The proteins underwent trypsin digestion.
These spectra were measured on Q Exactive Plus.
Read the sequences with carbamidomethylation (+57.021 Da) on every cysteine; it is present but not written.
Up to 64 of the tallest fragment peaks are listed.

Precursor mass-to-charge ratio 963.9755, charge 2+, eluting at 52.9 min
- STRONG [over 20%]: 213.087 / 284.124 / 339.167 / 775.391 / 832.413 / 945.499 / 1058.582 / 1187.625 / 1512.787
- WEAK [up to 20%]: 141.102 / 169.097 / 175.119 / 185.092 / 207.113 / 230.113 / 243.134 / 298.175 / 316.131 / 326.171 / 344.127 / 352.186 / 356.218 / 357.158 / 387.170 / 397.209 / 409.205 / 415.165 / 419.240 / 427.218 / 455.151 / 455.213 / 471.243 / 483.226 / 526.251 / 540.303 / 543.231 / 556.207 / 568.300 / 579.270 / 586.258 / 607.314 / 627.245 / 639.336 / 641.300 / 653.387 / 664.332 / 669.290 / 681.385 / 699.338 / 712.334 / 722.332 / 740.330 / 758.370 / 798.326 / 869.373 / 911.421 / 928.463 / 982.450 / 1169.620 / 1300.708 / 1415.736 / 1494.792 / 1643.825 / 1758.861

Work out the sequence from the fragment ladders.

For precursor m/z 963.9755 and charge 2+: neutral mass 1925.936 Da.

y series, read from the C-terminus, beginning at water plus a proton (19.018):
y1 175.119: +156.101 = R
y3 419.240: +244.121 = possibly F + P, or L/I + M
y4 579.270: +160.030 = C(+57.02)
y6 775.391: +196.121 = possibly P + V
y7 832.413: +57.022 = G
y8 945.499: +113.086 = L/I
y9 1058.582: +113.083 = L/I
y10 1187.625: +129.043 = E
y11 1300.708: +113.083 = L/I
y12 1415.736: +115.028 = D
y13 1512.787: +97.051 = P
y14 1643.825: +131.038 = M
y15 1758.861: +115.036 = D
The whole peptide (MH+) lies 168.08 above the last y ion, matching possibly A + P

With a proton (1.007) as the starting point, the b ladder from the N-terminus reads:
b2 169.097: +168.090 = possibly A + P
b3 284.124: +115.027 = D
b4 415.165: +131.041 = M
b6 627.245: +212.080 = possibly D + P
b7 740.330: +113.085 = L/I
b8 869.373: +129.043 = E
b9 982.450: +113.077 = L/I

Result: <168.090>DMPDLELLG<196.121>C<244.121>R, incomplete where a mass is shown. Read L as L or I.

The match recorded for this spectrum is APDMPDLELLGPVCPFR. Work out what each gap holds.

- AP: calculated 168.090, observed 168.090
- PV: calculated 196.121, observed 196.121
- PF: calculated 244.121, observed 244.121
The whole peptide comes to 1925.938 Da, against 1925.936 measured.

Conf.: 99%
Assigned peaks: {"284.124": "b3", "1512.787": "y13", "832.413": "y7", "213.087": "int. PD", "945.499": "y8", "1058.582": "y9", "775.391": "y6", "1187.625": "y10", "1300.708": "y11", "344.127": "int. PDM", "455.213": "int. PDLE", "387.170": "a4", "415.165": "b4", "141.102": "a2", "326.171": "int. PDL", "419.240": "y3", "1415.736": "y12", "169.097": "b2", "579.270": "y4", "568.300": "int. PDLEL", "1758.861": "y15", "175.119": "y1", "1643.825": "y14", "556.207": "int. PDMPD", "681.385": "int. PDLELL", "869.373": "b8", "356.218": "int. LEL", "627.245": "b6", "185.092": "int. PD-CO", "669.290": "int. PDMPDL", "712.334": "a7", "982.450": "b9", "243.134": "int. LE", "740.330": "b7", "758.370": "y6-NH3", "928.463": "y16²⁺", "357.158": "int. PVC", "471.243": "int. DLEL", "1169.620": "y10-H2O"}